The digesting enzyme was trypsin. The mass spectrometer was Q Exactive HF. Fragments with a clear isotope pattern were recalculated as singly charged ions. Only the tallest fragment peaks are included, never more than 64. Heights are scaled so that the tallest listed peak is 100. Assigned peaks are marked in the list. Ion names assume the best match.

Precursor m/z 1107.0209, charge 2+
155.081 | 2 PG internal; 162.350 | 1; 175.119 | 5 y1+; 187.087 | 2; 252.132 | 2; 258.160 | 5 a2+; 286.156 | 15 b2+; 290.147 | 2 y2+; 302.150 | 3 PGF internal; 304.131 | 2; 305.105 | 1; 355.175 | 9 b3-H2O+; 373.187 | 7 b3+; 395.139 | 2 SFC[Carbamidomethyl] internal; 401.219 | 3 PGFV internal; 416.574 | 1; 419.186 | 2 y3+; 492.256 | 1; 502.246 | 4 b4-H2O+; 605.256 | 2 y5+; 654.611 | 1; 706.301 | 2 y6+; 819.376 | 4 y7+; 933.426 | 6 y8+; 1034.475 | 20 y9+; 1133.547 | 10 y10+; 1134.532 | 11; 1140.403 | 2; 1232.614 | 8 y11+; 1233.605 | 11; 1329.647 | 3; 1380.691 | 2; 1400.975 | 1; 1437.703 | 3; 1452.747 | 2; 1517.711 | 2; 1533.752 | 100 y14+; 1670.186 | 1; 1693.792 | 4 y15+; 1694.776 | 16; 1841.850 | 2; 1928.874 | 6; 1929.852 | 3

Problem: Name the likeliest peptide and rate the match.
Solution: VWSFC[Carbamidomethyl]PGFVVTNLTGEEDR [very high, 99%]

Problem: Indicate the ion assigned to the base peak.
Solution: mz=1533.752; ion=y14+; description=the last 14 residues (PGFVVTNLTGEEDR), charge 1+

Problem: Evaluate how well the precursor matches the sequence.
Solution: Taking 1107.0202 as the calculated m/z, the error equals +0.6 ppm.

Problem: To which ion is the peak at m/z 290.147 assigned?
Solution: That's y2+ at m/z 290.147, in other words the last 2 residues (DR), charge 1+.

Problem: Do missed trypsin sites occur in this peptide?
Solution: No missed sites.